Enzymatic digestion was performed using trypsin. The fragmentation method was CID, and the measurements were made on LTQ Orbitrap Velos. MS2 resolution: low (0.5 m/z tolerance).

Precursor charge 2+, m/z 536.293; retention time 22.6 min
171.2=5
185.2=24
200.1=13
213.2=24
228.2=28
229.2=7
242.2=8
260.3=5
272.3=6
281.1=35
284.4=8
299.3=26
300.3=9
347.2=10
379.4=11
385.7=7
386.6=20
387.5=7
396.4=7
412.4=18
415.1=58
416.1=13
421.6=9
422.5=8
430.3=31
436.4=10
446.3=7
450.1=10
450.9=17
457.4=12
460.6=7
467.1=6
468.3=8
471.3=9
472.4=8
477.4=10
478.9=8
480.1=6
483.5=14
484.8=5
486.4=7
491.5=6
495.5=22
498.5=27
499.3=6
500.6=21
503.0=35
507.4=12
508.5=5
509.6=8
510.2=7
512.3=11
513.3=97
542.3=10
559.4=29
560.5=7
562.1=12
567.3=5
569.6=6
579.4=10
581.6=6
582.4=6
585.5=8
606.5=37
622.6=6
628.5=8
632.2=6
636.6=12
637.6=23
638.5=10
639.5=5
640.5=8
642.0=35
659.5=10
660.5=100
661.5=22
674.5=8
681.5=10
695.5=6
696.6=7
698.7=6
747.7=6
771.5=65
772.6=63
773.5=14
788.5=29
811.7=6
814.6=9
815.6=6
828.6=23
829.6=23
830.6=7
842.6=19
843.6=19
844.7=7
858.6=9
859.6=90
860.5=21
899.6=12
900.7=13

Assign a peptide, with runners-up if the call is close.
- LVAQFPSSGR[+10.0083] (99%)

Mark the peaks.
185.2 y1
213.2 b2
242.2 y2
284.4 b3
412.4 b4
430.3 y8²⁺
513.3 y5
542.3 b5-NH3
559.4 b5
560.5 b5+i
628.5 a6
660.5 y6
661.5 y6+i
788.5 y7
859.6 y8
860.5 y8+i